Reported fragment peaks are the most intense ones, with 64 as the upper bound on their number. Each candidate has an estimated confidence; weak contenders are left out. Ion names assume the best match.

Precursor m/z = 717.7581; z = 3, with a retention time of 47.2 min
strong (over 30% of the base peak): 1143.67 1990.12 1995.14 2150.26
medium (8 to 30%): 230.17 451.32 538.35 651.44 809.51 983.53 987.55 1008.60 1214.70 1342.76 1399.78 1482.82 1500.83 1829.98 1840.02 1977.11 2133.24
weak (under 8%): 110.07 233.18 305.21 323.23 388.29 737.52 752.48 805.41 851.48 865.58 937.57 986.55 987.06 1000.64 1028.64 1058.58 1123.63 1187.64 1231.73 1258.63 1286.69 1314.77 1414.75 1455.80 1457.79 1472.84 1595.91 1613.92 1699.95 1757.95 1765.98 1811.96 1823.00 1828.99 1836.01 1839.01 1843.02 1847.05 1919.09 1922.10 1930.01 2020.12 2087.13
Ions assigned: 451.32: y_1 +K[+304.2071], 538.35: y_2 +S, 651.44: y_3 +L, 752.48: y_4 +T, 809.51: y_5 +G, 937.57: y_6 +Q, 1008.60: y_7 +A, 1123.63: y_8 +D, 1286.69: y_9 +Y, 1414.75: y_11 +GA, 737.52: b_1 +[+304.2071]-K[+304.2071], 865.58: b_3 +GA, 1028.64: b_4 +Y, 1143.67: b_5 +D, 1214.70: b_6 +A, 1342.76: b_7 +Q, 1399.78: b_8 +G, 1500.83: b_9 +T, 1613.92: b_10 +L, 1482.82: b_9-H2O, 1595.91: b_10-H2O, 1000.64: a_4, 1314.77: a_7, 1472.84: a_9, 305.21: cleaved tag
Sequences that fit:
1. [+304.2071]-K[+304.2071]GAYDAQGTLSK[+304.2071] [99%]
Calculated monoisotopic mass: 2150.2517 Da; Precursor mass error: +0.4 ppm; Backbone bonds with an ion: 10 of 11; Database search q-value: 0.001; Protein match: Myelin basic protein (Mbp, P02688); Protein positions: 166-177; Observed mass: 2150.252 Da

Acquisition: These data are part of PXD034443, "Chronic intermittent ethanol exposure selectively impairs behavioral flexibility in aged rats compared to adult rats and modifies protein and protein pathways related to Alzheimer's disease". The sample was sourced from Rattus norvegicus. Sample details: material: hippocampus; time: young adult (8 weeks old at start); tmt mix: ethanol gavage and water gavage rats; fraction: 12. The digesting enzyme was trypsin. What were the spectra measured on? Q Exactive HF.